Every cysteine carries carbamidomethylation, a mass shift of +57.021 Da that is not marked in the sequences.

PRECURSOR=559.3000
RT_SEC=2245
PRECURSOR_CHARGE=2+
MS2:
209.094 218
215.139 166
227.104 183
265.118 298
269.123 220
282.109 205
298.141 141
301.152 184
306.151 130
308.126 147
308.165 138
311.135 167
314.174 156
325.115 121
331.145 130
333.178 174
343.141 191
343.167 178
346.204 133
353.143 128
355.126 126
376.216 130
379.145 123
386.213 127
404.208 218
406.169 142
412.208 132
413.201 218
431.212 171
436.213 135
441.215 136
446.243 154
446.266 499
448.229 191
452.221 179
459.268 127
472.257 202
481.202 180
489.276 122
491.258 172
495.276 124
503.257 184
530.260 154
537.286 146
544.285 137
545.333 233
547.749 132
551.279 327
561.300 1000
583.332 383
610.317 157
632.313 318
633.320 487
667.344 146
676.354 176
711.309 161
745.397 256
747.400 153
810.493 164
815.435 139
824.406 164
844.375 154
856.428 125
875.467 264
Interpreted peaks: y3 +ADK 333.18, y4 +L 446.27, y5 +V 545.33, y7 +AM 747.40, y9 +AG 875.47, b3 +LEA 314.17, a2 215.14
Best match: LEAGAMVLADK (prob. 90%)
Matched intensity: 13%
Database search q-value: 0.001
Residues the ladder does not order: L1-E2, A5-M6, A9-K11

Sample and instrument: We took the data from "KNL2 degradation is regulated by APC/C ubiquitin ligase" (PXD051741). Sample origin: Arabidopsis thaliana. The proteins were cleaved with trypsin. Tandem mass spectra were obtained on maXis.